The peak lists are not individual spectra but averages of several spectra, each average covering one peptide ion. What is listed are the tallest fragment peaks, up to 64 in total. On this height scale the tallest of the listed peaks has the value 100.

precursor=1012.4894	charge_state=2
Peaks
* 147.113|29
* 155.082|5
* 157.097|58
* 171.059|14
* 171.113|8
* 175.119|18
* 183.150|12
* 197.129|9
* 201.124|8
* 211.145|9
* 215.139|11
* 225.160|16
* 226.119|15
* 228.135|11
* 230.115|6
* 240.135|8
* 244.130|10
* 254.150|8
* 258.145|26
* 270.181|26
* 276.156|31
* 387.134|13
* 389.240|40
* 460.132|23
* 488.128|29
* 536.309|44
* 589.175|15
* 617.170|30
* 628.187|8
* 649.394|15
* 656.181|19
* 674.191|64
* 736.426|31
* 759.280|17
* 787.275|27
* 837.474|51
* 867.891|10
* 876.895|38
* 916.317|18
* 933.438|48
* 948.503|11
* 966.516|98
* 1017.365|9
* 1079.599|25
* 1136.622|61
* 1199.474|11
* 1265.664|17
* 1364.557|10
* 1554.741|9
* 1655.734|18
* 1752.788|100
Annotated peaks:
y8	966.52
y10	1136.62
b2	157.10
y7	837.47
y4	536.31
y3	389.24
y6	736.43
y2	276.16
y1	147.11
b3	270.18
y2-H2O	258.15
y9	1079.60
y11	1265.66
y5	649.39
int(PCAD)	387.13
int(LP-CO)	183.15
y8-H2O	948.50
int(LP)	211.15
y14	1554.74
int(GI)	171.11
int(SL)	201.12
Peptide: GVLPCADCEGIETSLFLEK, probability 99%
Modified residues: none
Chemical formula: C88H142N20O30S2
Protein's organism: Escherichia coli
Order not shown by the fragments: G1-V2, P4-C5, A6-C8

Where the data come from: The biological material was derived from Escherichia coli. Fragment ions were generated by HCD.